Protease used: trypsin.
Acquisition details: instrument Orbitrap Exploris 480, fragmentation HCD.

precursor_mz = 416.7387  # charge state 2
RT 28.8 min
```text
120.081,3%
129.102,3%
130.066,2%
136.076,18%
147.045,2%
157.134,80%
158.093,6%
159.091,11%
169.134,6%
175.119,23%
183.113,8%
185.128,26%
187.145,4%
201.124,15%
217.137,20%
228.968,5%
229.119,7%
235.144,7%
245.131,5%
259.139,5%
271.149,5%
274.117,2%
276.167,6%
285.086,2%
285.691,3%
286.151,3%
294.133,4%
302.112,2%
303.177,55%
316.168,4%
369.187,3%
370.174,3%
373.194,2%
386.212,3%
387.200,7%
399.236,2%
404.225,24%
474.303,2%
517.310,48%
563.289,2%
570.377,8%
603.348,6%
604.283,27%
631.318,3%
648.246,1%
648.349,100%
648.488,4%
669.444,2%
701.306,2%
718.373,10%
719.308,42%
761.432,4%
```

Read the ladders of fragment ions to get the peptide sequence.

A precursor at m/z 416.7387 with charge 2+ means a neutral mass of 831.463 Da.

y series from the C-terminal end, starting value H2O + H+ (19.018):
y1 175.119: +156.101 = R
y2 276.167: +101.048 = T
y3 404.225: +128.058 = Q
y4 517.310: +113.085 = L/I
y5 648.349: +131.039 = M
y6 761.432: +113.083 = L/I
Taking the last y ion from MH+ leaves 71.04 = A

Reading from the N-terminal end, the b series starts at a proton (1.007):
b2 185.128: +184.121 = maybe A + L/I; order not shown
b3 316.168: +131.040 = M

The spectrum is assigned to ALMIQTR, calculated mass 831.464 Da. The masses do not tell L from I, so that choice is not read from the ladders.

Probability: 99%
Identified fragments:
648.349  y5
157.134  a2
517.310  y4
185.128  b2
404.225  y3
175.119  y1
217.137  LM-CO internal
387.200  y3-NH3
158.093  y1-NH3
276.167  y2
259.139  y2-NH3
245.131  LM internal
761.432  y6
316.168  b3
386.212  y3-H2O
631.318  y5-NH3